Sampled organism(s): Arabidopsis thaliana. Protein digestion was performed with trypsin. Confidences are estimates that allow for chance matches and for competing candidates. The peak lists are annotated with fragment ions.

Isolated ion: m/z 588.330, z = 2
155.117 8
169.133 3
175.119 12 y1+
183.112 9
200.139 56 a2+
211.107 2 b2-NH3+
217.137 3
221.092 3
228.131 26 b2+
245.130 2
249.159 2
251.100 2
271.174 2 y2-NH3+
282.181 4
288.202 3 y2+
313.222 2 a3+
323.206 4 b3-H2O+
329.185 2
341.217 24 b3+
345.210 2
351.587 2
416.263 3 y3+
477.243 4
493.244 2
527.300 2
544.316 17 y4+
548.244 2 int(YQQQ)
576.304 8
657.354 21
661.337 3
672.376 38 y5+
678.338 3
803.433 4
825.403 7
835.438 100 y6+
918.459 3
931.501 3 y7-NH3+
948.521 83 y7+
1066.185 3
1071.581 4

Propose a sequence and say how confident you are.
#1 NLLYQQQLR | 99%

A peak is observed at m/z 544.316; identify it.
Ion y4+ is the peak at m/z 544.316: the last 4 residues (QQLR), charge 1+.

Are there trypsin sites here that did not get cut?
None were missed.

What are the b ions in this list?
b2 and b3.